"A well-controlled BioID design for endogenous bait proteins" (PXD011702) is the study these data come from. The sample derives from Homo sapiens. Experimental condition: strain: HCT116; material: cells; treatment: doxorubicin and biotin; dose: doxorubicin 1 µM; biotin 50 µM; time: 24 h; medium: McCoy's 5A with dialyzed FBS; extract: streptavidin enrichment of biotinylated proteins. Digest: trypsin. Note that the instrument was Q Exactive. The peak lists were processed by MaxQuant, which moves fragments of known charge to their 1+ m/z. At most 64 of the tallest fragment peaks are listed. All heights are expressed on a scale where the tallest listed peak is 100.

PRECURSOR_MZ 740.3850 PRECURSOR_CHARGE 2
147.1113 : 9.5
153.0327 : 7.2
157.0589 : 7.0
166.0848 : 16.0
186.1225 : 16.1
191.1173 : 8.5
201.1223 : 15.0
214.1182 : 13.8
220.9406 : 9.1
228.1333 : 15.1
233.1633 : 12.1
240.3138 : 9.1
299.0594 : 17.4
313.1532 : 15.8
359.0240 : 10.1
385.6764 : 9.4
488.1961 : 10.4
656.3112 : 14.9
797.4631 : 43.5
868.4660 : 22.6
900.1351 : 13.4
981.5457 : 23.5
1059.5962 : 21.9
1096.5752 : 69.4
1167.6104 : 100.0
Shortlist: {"NVTFHGVLLDAFF": 0.99}
Modifications: none
Calculated monoisotopic mass: 1478.7558 Da
Precursor mass error: -0.2 ppm
Backbone bonds with an ion: 7 of 12
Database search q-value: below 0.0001
Organism: Homo sapiens
Termini: one end was not made by the enzyme
Peak identities: 1167.6104 (b11); 1096.5752 (b10); 981.5457 (b9); 868.4660 (b8); 186.1225 (a2); 166.0848 (y1); 313.1532 (y2); 201.1223 (VT internal); 656.3112 (b6); 214.1182 (b2)